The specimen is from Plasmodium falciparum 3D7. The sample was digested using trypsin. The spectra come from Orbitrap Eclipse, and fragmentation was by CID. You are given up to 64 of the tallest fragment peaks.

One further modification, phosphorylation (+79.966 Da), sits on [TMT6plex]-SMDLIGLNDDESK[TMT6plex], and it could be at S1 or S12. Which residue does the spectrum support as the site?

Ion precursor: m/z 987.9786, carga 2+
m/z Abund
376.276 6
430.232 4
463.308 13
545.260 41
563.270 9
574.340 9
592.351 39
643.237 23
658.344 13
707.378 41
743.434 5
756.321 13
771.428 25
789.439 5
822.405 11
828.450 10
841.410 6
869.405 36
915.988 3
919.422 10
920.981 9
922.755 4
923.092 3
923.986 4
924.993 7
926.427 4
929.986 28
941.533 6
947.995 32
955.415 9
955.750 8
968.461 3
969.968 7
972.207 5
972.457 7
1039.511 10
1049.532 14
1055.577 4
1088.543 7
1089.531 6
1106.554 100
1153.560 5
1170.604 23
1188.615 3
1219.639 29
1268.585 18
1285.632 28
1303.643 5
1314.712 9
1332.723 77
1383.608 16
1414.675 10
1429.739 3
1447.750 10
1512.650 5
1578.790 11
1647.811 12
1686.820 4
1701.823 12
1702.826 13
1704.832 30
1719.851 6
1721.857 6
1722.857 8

y4 at 707.378, y8 at 1106.554 and y10 at 1332.723: consistent with S1, not with S12. The peptide is [TMT6plex]-S[Phospho]MDLIGLNDDESK[TMT6plex], with the modification on S1.

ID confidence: very strong, 99%
Identified fragments: y1 376.276, b2-H3PO4 430.232, y2 463.308, b3-H3PO4 545.260, y3-H2O 574.340, y3 592.351, b3 643.237, b4-H3PO4 658.344, y4 707.378, b4 756.321, b5-H3PO4 771.428, y5 822.405, b6-H3PO4 828.450, a5 841.410, b5 869.405, y6-NH3 919.422, b6 926.427, b7-H3PO4 941.533, b7 1039.511, y7 1049.532, b8-H3PO4 1055.577, y8-H2O 1088.543, y8-NH3 1089.531, y8 1106.554, b8 1153.560, b9-H3PO4 1170.604, y9 1219.639, b9 1268.585, b10-H3PO4 1285.632, y10-H2O 1314.712, y10 1332.723, b10 1383.608, b11-H3PO4 1414.675, y11-H2O 1429.739, y11 1447.750, b11 1512.650, y12 1578.790